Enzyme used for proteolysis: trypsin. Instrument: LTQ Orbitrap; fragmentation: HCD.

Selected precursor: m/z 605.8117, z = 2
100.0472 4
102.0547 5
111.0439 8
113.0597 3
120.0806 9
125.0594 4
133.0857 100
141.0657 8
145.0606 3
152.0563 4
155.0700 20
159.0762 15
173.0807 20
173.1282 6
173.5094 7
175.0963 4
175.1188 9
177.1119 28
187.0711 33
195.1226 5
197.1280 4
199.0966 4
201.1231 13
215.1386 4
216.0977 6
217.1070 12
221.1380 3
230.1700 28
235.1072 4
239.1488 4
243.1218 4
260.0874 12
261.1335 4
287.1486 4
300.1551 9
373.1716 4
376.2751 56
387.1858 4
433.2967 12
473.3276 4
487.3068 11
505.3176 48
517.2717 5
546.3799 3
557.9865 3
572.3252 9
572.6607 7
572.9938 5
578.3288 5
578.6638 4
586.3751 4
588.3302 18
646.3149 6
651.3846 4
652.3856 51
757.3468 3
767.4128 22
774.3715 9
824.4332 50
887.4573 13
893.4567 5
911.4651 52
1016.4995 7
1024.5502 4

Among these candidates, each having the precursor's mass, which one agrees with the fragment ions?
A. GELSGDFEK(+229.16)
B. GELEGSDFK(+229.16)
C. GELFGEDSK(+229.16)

GELSGDFEK(+229.16), choice A. Number of matched b and y ions: 10 for A, 5 for B and 6 for C.

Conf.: almost certain
Fragment assignments:
* 376.2751 = y1
* 505.3176 = y2
* 652.3856 = y3
* 767.4128 = y4
* 824.4332 = y5
* 911.4651 = y6
* 1024.5502 = y7
* 187.0711 = b2
* 300.1551 = b3
* 387.1858 = b4
* 487.3068 = y2-H2O
* 893.4567 = y6-H2O
* 159.0762 = a2
* 145.0606 = int SG
* 173.1282 = int LS-CO
* 201.1231 = int LS
* 260.0874 = int SGD
* 373.1716 = int LSGD
* 102.0547 = imm E
* 120.0806 = imm F
* 230.1700 = tag ion